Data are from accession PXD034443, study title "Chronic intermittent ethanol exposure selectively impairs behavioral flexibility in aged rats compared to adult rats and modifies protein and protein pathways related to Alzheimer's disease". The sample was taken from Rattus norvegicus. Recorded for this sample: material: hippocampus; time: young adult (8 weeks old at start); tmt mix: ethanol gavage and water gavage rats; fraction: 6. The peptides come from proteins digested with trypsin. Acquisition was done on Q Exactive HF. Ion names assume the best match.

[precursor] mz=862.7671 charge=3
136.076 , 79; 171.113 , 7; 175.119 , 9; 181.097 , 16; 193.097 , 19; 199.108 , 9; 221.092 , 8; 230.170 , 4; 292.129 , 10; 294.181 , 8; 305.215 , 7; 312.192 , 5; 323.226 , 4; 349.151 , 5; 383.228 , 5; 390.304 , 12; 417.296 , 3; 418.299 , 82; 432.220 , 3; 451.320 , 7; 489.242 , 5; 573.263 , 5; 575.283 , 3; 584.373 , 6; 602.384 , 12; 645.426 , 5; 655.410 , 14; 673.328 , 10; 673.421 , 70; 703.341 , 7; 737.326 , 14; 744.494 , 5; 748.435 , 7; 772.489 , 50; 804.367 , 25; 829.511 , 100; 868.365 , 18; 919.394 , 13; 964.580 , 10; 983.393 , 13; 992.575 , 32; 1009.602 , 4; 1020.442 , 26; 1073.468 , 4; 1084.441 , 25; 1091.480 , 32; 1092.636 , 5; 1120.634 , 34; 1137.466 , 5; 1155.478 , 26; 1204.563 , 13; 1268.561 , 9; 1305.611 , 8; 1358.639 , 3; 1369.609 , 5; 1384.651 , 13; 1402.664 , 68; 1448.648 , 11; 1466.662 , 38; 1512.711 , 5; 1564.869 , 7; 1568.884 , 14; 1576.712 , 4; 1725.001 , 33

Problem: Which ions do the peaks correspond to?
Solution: 829.511 b6, 418.299 b1, 136.076 imm Y, 673.421 b4, 1402.664 y13-CH4SO, 772.489 b5, 1466.662 y13, 1120.634 b8, 992.575 b7, 1091.480 y10-CH4SO, 1020.442 y9-CH4SO, 1155.478 y10, 1084.441 y9, 804.367 y7-CH4SO, 193.097 int(GY-CO), 868.365 y7, 181.097 int(PT-H2O), 737.326 y6, 655.410 b4-H2O, 1204.563 y11-CH4SO, 983.393 y8, 919.394 y8-CH4SO, 602.384 b3, 390.304 a1, 1448.648 y13-H2O, 673.328 y6-CH4SO, 964.580 a7, 292.129 int(YQ), 1268.561 y11, 199.108 int(PT), 175.119 y1, 221.092 int(GY), 1305.611 y12-CH4SO, 294.181 int(PTL-H2O), 305.215 tag ion, 171.113 int(AV), 584.373 b3-H2O, 645.426 a4, 1137.466 y10-H2O, 1369.609 y12, 312.192 int(PTL), 383.228 int(PTLA), 349.151 int(GYQ), 744.494 a5, 1092.636 a8, 1576.712 y14-H2O, 575.283 int(PSAVGY), 432.220 y3

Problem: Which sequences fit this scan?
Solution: [TMTpro]-IPSAVGYQPTLATDMGTM[Oxidation]QER [very high]